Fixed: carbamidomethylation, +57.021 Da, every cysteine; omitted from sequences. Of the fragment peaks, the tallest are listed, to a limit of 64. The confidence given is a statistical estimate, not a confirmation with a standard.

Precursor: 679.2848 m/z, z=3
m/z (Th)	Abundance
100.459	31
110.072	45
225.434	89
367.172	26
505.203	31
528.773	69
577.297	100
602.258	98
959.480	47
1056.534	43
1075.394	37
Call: YEHGTNEDEVM(+15.99)LPSFHD (confidence 0.60) / something else (confidence 0.40)
Precursor neutral mass: 2034.833 Da
Annotation: y5 (602.26) | imm(H) (110.07) | b9 (1075.39) | y4 (505.20)

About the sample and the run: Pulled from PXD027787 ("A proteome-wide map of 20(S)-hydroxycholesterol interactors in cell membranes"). Sampled organism(s): Mus musculus. Sample details: strain: NIH3T3; material: cell lysate; extract: biotinylated 20(S)-hydroxycholesterol probe pulldown. Enzyme used for proteolysis: trypsin. Ions fragmented via HCD.